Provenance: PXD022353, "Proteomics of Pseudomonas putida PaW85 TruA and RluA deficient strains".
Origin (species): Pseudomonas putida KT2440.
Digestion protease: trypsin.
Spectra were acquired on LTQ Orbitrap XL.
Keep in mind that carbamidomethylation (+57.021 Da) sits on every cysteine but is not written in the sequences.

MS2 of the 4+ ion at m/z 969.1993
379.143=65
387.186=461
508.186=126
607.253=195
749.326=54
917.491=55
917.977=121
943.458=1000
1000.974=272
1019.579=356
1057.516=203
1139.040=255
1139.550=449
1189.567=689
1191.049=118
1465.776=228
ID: CAFEVAAYDQGANVTYIDPNSSQIGHKESMKDTAR, probability 0.90
PTMs: only the fixed ones
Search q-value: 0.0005
Organism: Pseudomonas putida
Neutral mass: 3872.768 Da
Stretches of unproven order: C1-F3, Y8-V14, P19-R35
Explained peaks: b3 (379.143) | b4 (508.186) | b5 (607.253) | b7 (749.326) | y17²⁺ (943.458) | y18²⁺ (1000.974) | y19²⁺ (1057.516) | y20²⁺ (1139.040) | y20²⁺+i (1139.550) | y21²⁺ (1189.567)